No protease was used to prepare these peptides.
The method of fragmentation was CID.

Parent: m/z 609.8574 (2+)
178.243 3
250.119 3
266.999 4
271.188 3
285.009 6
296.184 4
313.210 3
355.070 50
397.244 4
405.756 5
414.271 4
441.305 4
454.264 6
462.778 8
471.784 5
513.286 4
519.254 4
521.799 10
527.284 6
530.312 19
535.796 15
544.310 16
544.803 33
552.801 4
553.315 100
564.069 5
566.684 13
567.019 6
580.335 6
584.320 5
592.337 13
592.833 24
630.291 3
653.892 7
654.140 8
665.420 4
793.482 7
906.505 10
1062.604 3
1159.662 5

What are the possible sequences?
RRKQLQNYL (confident)

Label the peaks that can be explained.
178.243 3 ?
250.119 3 ?
266.999 4 ?
271.188 3 ?
285.009 6 ?
296.184 4 b2-NH3
313.210 3 b2
355.070 50 ?
397.244 4 b6-NH3++
405.756 5 b6++
414.271 4 ?
441.305 4 b3
454.264 6 b7-NH3++
462.778 8 b7++
471.784 5 ?
513.286 4 ?
519.254 4 y4-H2O
521.799 10 ?
527.284 6 ?
530.312 19 ?
535.796 15 b8-NH3++
544.310 16 b8++
544.803 33 ?
552.801 4 ?
553.315 100 ?
564.069 5 ?
566.684 13 ?
567.019 6 ?
580.335 6 ?
584.320 5 ?
592.337 13 ?
592.833 24 ?
630.291 3 ?
653.892 7 ?
654.140 8 ?
665.420 4 b5-NH3
793.482 7 b6-NH3
906.505 10 y7
1062.604 3 y8
1159.662 5 ?

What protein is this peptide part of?
Sorting nexin-29 (SNX29, Q8TEQ0), residues 734 to 742.